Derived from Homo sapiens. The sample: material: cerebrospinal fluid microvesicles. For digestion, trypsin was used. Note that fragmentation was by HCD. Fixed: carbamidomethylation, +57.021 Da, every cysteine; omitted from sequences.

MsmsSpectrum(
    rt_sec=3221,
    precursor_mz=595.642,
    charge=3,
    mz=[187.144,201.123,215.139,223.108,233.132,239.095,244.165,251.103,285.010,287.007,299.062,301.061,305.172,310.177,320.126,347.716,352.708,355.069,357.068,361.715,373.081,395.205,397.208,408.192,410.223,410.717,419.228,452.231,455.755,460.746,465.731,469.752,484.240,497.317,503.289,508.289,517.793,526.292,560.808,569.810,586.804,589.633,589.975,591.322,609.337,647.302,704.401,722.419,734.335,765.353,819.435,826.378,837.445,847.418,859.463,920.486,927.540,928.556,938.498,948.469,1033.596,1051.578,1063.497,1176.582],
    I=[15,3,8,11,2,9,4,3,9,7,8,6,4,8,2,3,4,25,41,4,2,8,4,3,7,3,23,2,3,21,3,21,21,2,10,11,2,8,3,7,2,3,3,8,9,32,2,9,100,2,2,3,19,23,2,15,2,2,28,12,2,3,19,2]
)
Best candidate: KEHITLDTLSYSSYK (secure)
Calculated monoisotopic mass: 1783.8992 Da
Organism: Homo sapiens
Fragment assignments: y6 734.34, y5 647.30, b8 938.50, y7 847.42, b7²⁺ 419.23, y4 484.24, b8-H2O²⁺ 460.75, b8²⁺ 469.75, y9 1063.50, b7 837.45, internal-IT-CO 187.14, b8-H2O 920.49, y8 948.47, internal-SY-CO 223.11, b4 508.29, b5 609.34, b6 722.42, b5-H2O 591.32, b3 395.21, y2 310.18, internal-IT 215.14, b9²⁺ 526.29, b10²⁺ 569.81, b7-H2O²⁺ 410.22, b6-H2O²⁺ 352.71, b6²⁺ 361.72, y3 397.21, b5²⁺ 305.17, b7-NH3²⁺ 410.72, internal-LS 201.12, internal-SY 251.10, precursor-H2O³⁺ 589.63, y8-H2O²⁺ 465.73, b10-H2O²⁺ 560.81, b9 1051.58, y10 1176.58, b7-H2O 819.44